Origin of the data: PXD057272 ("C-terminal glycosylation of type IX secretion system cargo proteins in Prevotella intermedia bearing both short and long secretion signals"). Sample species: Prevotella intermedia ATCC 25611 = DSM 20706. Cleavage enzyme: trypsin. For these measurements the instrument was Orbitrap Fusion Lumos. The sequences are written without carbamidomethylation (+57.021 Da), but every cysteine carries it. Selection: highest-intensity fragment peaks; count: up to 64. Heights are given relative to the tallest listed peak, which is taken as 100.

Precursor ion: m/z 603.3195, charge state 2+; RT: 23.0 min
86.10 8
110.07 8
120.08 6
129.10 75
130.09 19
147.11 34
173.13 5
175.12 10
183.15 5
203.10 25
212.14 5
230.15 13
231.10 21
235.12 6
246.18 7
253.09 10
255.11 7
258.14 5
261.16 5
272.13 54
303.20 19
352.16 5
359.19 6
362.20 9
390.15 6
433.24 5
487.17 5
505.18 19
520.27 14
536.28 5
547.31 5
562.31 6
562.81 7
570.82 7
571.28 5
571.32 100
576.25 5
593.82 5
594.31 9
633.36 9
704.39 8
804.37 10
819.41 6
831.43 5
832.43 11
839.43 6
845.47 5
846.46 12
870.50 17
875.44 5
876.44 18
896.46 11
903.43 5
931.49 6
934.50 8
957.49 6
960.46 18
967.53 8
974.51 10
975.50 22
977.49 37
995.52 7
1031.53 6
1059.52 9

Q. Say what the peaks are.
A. y1 = 147.11, y2 = 246.18, y3 = 303.20, y5++ = 230.15, y9 = 934.50, b2 = 272.13, b7 = 804.37, b8 = 903.43, b9 = 960.46, b10 = 1059.52, y1-H2O = 129.10, y1-NH3 = 130.09, y9-CH4SO = 870.50, b2-NH3 = 255.11, b8-CH4SO = 839.43, b9-CH4SO = 896.46, b10-CH4SO = 995.52, a8 = 875.44, a10 = 1031.53, prec-CH4SO++ = 571.32, prec-H2O++ = 594.31, TGV internal = 258.14, imm L/I = 86.10

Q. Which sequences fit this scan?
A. RN(deam)M(ox)LNTGVGVK, 99%

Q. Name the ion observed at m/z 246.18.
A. The signal at m/z 246.18 corresponds to y2, namely the last 2 residues (VK), charge 1+.